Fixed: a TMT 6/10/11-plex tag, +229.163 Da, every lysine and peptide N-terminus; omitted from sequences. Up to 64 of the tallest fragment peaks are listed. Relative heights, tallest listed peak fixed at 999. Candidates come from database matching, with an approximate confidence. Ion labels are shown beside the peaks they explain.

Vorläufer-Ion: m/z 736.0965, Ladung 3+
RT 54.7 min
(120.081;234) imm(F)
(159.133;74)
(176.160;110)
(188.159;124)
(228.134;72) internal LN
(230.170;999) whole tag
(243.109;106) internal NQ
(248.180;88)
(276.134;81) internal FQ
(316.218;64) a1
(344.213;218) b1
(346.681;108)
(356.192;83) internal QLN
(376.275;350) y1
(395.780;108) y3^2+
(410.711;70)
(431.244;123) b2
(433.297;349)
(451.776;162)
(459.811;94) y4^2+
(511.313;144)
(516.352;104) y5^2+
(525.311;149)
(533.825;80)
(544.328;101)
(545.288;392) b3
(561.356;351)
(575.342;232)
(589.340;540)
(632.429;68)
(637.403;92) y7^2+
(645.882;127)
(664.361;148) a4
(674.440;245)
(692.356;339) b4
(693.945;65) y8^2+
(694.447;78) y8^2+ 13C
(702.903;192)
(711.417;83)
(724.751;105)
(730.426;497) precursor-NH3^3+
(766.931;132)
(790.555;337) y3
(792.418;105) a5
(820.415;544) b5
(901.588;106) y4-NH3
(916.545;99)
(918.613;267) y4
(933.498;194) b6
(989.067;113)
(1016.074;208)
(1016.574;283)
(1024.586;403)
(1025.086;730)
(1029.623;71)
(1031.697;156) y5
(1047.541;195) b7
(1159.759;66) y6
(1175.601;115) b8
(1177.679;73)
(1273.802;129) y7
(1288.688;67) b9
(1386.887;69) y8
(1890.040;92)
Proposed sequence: NSNFQLNQLQGKK [high, 99%]
Modified residues: only the fixed ones
Explained intensity: 54%
Bond coverage: 11 of 12
Observed mass: 2205.268 Da

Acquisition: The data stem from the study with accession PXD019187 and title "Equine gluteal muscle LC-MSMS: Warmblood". The origin of the sample is Equus caballus. Sample conditions: strain: Warmblood; material: gluteus medius muscle; mixed groups: myofibrillar myopathy and control horses in one TMT10 set; extract: RIPA buffer protein extract, tryptic peptides. The enzyme used for digestion was trypsin. The experiment used Q Exactive HF as its mass spectrometer.